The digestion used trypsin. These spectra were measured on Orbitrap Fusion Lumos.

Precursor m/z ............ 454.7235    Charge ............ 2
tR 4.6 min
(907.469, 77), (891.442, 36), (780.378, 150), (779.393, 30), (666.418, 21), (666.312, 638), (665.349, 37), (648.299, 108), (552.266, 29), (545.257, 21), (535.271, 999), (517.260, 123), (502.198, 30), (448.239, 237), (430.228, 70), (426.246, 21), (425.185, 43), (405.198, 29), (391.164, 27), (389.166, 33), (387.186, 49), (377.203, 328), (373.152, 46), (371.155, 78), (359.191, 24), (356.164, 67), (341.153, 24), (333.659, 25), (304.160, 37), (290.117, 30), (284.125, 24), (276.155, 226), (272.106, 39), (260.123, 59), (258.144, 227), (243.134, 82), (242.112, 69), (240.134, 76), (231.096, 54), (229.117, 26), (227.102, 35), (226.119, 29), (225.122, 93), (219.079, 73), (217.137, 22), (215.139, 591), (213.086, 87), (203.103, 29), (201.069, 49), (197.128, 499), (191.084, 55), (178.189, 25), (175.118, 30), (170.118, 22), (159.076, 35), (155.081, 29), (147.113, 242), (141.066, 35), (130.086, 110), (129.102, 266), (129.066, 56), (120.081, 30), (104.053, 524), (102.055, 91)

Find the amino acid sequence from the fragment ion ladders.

In neutral form, the 2+ precursor at m/z 454.7235 has a mass of 907.432 Da.

y ions: C-terminus first, starting mass water plus a proton (19.018):
y1 147.113: +128.095 = K
y2 276.155: +129.042 = E
y3 377.203: +101.048 = T
y4 448.239: +71.036 = A
y5 535.271: +87.032 = S
y6 666.312: +131.041 = M
y7 779.393: +113.081 = L/I
From the end of the y ladder to the whole peptide (MH+): 129.05 = E

Peptide match ELMSATEK; calc. mass 907.432 Da. These steps cannot tell L from I.

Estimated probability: 0.99
Peak annotations:
* 102.06 = a1
* 104.05 = imm M
* 129.10 = y1-H2O
* 130.09 = y1-NH3
* 141.07 = SA-H2O internal
* 147.11 = y1
* 159.08 = SA internal
* 191.08 = MS-CO internal
* 201.07 = MS-H2O internal
* 203.10 = TE-CO internal
* 213.09 = TE-H2O internal
* 215.14 = a2
* 219.08 = MS internal
* 225.12 = b2-H2O
* 231.10 = TE internal
* 242.11 = SAT-H2O internal
* 243.13 = b2
* 258.14 = y2-H2O
* 260.12 = SAT internal
* 272.11 = MSA-H2O internal
* 276.16 = y2
* 290.12 = MSA internal
* 333.66 = y6++
* 356.16 = b3-H2O
* 359.19 = y3-H2O
* 377.20 = y3
* 389.17 = SATE internal
* 391.16 = MSAT internal
* 430.23 = y4-H2O
* 448.24 = y4
* 517.26 = y5-H2O
* 535.27 = y5
* 648.30 = y6-H2O
* 666.31 = y6
* 779.39 = y7